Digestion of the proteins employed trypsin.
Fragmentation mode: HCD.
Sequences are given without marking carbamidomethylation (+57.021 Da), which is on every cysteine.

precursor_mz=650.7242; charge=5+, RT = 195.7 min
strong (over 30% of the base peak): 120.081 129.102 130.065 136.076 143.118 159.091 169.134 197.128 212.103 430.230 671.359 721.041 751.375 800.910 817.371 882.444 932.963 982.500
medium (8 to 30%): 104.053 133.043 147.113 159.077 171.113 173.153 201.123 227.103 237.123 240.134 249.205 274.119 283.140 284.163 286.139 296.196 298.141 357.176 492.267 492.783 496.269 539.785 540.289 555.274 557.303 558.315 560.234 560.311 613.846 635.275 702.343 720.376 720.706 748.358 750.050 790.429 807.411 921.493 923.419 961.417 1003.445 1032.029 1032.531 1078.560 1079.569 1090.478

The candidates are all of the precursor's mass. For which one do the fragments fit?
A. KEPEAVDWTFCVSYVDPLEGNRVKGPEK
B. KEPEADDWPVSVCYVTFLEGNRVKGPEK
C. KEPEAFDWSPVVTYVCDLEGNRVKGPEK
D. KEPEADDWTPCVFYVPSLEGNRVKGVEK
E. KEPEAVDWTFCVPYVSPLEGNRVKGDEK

Candidate C.

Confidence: 0.99
Ion assignments: Imm-F at 120.081, y1-H2O at 129.102, Imm-C(cam) at 133.043, Imm-Y at 136.076, y1 at 147.113, Imm-W at 159.091, internal PV-CO at 169.134, internal PV at 197.128, internal VT at 201.123, internal EP at 227.103, b2-H2O at 240.134, internal WS at 274.119, internal PVV at 296.196, internal PEA at 298.141, y4 at 430.230, y9^2+ at 492.783, b5 at 555.274, y10^2+ at 557.303, y5 at 558.315, internal PEAFD at 560.234, internal PVVTY at 560.311, y11^2+ at 613.846, y12^2+ at 671.359, b6 at 702.343, y19^3+ at 720.706, y19^3+ isotope at 721.041, y13^2+ at 751.375, y14^2+ at 800.910, b7 at 817.371, y15^2+ at 882.444, y16^2+ at 932.963, y17^2+ at 982.500, b8 at 1003.445, y18^2+ at 1032.029, y18^2+ isotope at 1032.531, b9 at 1090.478